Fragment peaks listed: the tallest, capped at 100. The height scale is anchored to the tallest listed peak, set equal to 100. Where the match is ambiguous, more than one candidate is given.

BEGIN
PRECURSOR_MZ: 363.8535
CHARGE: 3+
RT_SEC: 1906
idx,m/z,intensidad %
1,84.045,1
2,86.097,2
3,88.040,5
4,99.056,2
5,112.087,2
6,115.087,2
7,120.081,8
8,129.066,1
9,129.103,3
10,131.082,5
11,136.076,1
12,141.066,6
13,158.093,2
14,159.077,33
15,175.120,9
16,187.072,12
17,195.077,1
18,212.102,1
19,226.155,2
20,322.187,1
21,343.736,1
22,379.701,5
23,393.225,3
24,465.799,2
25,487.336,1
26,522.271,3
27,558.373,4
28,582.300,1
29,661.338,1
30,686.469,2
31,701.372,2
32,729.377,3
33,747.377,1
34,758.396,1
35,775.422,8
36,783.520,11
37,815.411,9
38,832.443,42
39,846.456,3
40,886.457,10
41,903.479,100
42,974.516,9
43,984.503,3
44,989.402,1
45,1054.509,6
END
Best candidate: DAAGPREAFR
Match confidence: firm
Elemental formula: C46H72N16O15; Calculated mass: 1088.5363 Da; Precursor error: +2.2 ppm; Cleavages seen: 8 of 9; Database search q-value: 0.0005; Protein match: SCAN domain-containing protein 1 (SCAND1, P57086); Position in protein: 118-127; Organism: Homo sapiens; Neutral mass: 1088.539 Da
Marked peaks:
903.479	y8
832.443	y7
159.077	a2
187.072	b2
886.457	y8-17
974.516	y9
815.411	y7-17
175.120	y1
775.422	y6
120.081	immonium F
379.701	y6-17^2
88.040	a1
522.271	y4
393.225	y3
112.087	immonium R-17
158.093	y1-17
758.396	y6-17
661.338	y5-17
129.066	internal AG
322.187	y2
84.045	immonium E-18
Likely co-fragmented peptide: SAFPKAAIKR, 3+, precursor 363.56. Ions: y4 487.336, y5 558.373, y6 686.469, y7 783.520

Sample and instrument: Species: Homo sapiens. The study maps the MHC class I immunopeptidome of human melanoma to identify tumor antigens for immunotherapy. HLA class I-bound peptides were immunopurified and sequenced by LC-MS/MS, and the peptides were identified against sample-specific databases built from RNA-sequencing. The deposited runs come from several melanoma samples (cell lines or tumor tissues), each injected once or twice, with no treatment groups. Recorded for this sample: extract: MHC class I immunoprecipitated peptides. The peptides went into the measurement without being digested by a protease. MS instrument: orbitrap.